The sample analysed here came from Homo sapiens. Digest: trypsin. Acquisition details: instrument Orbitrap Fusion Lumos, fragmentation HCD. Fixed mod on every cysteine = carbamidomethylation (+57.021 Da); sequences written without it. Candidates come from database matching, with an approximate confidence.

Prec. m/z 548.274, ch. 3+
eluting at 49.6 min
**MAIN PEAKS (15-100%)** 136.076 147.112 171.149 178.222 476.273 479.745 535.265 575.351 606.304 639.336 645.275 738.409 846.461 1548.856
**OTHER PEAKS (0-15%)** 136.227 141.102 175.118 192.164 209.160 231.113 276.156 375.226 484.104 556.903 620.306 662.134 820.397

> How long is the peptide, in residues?
A total of 13 residues.

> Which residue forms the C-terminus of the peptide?
Lysine, symbol K.

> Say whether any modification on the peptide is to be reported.
Yes, the peptide bears a diglycine remnant of ubiquitin on K7.

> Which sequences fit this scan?
- QFSANDK[GG]VYTVEK [99%]

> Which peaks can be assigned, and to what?
y_1 +K: 147.112
y_2 +E: 276.156
y_3 +V: 375.226
y_4 +T: 476.273
y_5 +Y: 639.336
y_6 +V: 738.409
int DK[GG]VY: 620.306
Imm-Y: 136.076